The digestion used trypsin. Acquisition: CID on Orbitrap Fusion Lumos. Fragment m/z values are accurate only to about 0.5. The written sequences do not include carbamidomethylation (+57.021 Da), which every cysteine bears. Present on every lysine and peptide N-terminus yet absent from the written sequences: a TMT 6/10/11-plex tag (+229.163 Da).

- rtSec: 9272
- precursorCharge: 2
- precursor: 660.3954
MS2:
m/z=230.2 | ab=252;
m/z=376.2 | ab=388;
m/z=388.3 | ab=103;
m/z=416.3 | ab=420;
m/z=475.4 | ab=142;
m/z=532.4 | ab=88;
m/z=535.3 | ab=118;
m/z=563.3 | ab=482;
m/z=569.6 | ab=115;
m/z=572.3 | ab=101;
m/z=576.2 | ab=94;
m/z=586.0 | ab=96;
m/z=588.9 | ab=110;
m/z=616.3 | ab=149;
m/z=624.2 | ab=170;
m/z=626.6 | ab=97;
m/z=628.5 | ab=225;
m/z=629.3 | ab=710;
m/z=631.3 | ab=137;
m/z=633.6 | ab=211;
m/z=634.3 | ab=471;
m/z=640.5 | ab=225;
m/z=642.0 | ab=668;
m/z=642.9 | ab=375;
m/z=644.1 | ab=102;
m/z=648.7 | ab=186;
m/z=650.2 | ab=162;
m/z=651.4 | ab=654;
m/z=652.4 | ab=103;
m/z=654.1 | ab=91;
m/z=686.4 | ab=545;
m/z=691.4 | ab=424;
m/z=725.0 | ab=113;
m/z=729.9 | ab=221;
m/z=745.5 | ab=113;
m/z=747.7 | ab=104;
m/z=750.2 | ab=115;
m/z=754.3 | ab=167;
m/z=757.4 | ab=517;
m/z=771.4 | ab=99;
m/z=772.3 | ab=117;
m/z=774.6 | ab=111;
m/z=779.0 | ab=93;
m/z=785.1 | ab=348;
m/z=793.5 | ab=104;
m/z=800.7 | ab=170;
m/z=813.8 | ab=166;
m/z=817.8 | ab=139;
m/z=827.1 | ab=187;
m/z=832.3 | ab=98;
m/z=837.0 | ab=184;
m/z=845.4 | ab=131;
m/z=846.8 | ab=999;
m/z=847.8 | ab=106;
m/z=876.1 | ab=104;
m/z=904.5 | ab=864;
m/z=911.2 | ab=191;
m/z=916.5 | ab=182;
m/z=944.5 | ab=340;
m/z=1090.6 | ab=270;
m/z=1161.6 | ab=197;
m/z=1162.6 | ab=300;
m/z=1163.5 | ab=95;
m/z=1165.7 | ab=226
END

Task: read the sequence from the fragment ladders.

Charge 2+ and m/z 660.3954 put the neutral mass of the precursor at 1318.776 Da.

From the C-terminus, the y series, with water plus one proton (19.018) as its origin:
y1 376.2: +357.2 = K(+229.16)
y2 475.4: +99.2 = V
y3 532.4: +57.0 = G
y4 629.3: +96.9 = P
y5 686.4: +57.1 = G
y6 757.4: +71.0 = A
y7 904.5: +147.1 = F
Intact peptide (MH+) less the final y ion: 415.3 = W with the terminal +229.16

b series (read from the N-terminus; start 1.007, a proton):
b1 416.3: +415.3 = W with the terminal +229.16
b2 563.3: +147.0 = F
b3 634.3: +71.0 = A
b4 691.4: +57.1 = G
b6 845.4: +154.0 = a gap, perhaps G + P
b7 944.5: +99.1 = V
From the final b ion to the whole peptide (MH+ minus water): 357.3 = K(+229.16)

Calculated mass 1318.780 Da; matched peptide WFAGPGVK.

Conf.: firm
Fragment matches: 904.5 is y7 | 629.3 is y4 | 651.4 is p-18(2+) | 686.4 is y5 | 757.4 is y6 | 563.3 is b2 | 634.3 is b3 | 691.4 is b4 | 416.3 is b1 | 376.2 is y1 | 944.5 is b7 | 916.5 is a7 | 616.3 is b3-18 | 475.4 is y2 | 845.4 is b6 | 535.3 is a2 | 388.3 is a1 | 532.4 is y3